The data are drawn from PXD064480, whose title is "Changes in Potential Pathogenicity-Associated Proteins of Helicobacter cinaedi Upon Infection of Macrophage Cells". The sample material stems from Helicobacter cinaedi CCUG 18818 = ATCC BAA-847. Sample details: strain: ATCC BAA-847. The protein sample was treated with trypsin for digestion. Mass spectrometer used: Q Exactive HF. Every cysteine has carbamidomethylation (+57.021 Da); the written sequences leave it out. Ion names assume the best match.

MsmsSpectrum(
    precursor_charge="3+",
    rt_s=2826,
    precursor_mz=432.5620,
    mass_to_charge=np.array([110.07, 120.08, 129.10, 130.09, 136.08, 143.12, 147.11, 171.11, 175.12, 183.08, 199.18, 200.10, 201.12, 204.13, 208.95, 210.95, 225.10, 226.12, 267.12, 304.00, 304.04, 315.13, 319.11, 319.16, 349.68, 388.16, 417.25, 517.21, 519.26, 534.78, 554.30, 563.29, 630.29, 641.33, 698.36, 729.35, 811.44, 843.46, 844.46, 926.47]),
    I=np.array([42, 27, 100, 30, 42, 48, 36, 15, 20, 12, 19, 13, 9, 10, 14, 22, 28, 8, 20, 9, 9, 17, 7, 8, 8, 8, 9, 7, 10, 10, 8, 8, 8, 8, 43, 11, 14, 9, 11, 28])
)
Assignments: 175.12 -> y1, 417.25 -> y3, 554.30 -> y4, 641.33 -> y5, 698.36 -> y6, 349.68 -> y6²⁺, 811.44 -> y7, 926.47 -> y8, 563.29 -> y10²⁺, 171.11 -> b2, 519.26 -> y9-NH3²⁺, 143.12 -> a2, 315.13 -> int. AQD, 110.07 -> Imm-H
Candidates, best first:
1. AVAQDIGSHIER 0.99
Molecular formula: C54H90N18O19 | Calculated mass: 1294.6630 Da | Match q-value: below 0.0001 | Order not fixed by the main ion series: A1-V2, A3-Q4, I10-E11